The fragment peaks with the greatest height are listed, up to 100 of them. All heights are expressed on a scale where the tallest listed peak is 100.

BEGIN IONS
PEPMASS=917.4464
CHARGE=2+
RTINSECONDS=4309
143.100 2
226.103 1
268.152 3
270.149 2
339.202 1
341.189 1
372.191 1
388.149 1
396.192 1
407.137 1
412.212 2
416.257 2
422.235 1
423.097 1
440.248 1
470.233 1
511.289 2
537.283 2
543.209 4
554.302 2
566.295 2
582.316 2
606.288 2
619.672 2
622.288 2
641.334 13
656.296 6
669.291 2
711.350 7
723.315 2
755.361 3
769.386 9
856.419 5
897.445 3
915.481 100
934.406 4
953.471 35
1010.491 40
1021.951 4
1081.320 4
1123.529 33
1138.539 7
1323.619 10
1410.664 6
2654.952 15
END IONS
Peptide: [+57.0215]-LPATAAEPEAAVISNGEH, 0.75; something else, 0.25
Peak annotations: 543.209 (y(5)); 656.296 (y(6)); 755.361 (y(7)); 897.445 (y(9)); 1123.529 (y(11)); 1323.619 (y(13)); 339.202 (b(3)); 440.248 (b(4)); 511.289 (b(5)); 582.316 (b(6)); 711.350 (b(7)); 422.235 (b(4)-H2O)

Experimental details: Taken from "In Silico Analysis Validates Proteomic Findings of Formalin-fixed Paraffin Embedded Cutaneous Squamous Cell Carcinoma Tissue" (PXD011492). Origin (species): Homo sapiens. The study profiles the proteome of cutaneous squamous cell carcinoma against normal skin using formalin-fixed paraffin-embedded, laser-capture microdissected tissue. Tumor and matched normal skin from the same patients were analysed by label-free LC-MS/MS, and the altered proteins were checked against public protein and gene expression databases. Proteolysis was carried out with trypsin. Analysis was carried out on LTQ Orbitrap.